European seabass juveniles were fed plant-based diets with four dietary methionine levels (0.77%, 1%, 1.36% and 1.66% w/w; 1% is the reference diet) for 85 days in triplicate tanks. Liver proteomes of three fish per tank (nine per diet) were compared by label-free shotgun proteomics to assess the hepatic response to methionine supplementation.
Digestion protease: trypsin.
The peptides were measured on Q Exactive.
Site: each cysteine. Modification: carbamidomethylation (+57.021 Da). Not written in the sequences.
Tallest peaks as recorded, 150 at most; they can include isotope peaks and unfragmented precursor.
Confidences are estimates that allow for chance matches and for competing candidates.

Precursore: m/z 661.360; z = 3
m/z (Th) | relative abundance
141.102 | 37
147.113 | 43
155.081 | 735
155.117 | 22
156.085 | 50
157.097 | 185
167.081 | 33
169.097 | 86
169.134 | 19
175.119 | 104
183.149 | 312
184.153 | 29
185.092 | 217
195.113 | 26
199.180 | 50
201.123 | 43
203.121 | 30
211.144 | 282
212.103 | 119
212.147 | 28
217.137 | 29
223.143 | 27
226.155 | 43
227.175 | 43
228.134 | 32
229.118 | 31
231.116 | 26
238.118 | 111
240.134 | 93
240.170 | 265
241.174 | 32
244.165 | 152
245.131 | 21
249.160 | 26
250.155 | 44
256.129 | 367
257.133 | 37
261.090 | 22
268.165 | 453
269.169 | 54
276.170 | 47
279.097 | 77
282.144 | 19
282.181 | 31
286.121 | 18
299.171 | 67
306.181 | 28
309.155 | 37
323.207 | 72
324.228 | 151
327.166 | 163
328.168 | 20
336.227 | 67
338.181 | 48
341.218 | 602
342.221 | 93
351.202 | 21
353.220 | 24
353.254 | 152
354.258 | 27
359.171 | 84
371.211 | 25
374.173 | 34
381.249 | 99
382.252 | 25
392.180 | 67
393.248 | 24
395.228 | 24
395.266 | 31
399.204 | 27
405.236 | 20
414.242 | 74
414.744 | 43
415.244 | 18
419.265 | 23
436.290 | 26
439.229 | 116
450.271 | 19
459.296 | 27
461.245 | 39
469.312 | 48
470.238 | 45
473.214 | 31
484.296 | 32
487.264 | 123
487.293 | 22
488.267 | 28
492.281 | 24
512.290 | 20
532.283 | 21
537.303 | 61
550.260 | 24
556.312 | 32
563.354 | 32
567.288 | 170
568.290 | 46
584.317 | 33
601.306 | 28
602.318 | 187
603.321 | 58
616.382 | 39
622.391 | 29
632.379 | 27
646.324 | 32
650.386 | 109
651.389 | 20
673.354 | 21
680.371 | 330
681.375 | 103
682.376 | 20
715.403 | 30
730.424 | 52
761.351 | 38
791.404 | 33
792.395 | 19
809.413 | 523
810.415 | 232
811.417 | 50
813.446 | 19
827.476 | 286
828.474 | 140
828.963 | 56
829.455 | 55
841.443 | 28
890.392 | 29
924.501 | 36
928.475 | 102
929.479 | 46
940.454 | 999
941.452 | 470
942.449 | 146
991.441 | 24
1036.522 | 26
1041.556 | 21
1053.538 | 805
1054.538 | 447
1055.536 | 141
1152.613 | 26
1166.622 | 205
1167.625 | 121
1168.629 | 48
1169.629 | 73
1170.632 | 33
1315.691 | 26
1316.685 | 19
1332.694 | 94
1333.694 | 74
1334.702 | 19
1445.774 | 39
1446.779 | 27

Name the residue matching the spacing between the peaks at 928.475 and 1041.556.
The gap equals 113.081 and corresponds to leucine or isoleucine (L/I), which has a residue mass of 113.084.

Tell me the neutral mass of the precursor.
Result 1981.058 Da; calc: (m/z − 1.00728) × 3.

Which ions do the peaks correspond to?
147.113 → y1 +K
244.165 → y2 +P
341.218 → y3 +P
469.312 → y4 +K
616.382 → y5 +F
730.424 → y6 +N
827.476 → y7 +P
414.242 → y7^2
1169.629 → y10 +DIN
1332.694 → y11 +Y
1445.774 → y12 +L
185.092 → b2 +SP
256.129 → b3 +A
327.166 → b4 +A
537.303 → b6 +PL
650.386 → b7 +L
813.446 → b8 +Y
928.475 → b9 +D
1041.556 → b10 +I
226.155 → y2-H2O
323.207 → y3-H2O
924.501 → y8-NH3
1152.613 → y10-NH3
167.081 → b2-H2O
238.118 → b3-H2O
309.155 → b4-H2O
632.379 → b7-H2O
157.097 → a2
228.134 → a3
299.171 → a4
622.391 → a7
240.134 → internal PAA
282.181 → internal APL
324.228 → internal PLL
353.220 → internal AAPL
359.171 → internal PNF
392.180 → internal LYD
395.266 → internal APLL
439.229 → internal INPN
450.271 → internal PAAPL
473.214 → internal NPNF
487.264 → internal PNFK
487.293 → internal PLLY
563.354 → internal PAAPLL
584.317 → internal PNFKP
602.318 → internal PLLYD
681.375 → internal PNFKPP
715.403 → internal PLLYDI
257.133 → b3 isotope
328.168 → b4 isotope
342.221 → y3 isotope
414.744 → y7^2 isotope
415.244 → y7^2 2nd isotope
488.267 → internal PNFK isotope
603.321 → internal PLLYD isotope
651.389 → b7 isotope
682.376 → internal PNFKPP isotope
828.474 → y7 isotope
929.479 → b9 isotope
1170.632 → y10 isotope
1333.694 → y11 isotope
1334.702 → y11 2nd isotope
1446.779 → y12 isotope

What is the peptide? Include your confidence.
{"SPAAPLLYDINPNFKPPK": "90%"}

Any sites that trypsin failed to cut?
There are none.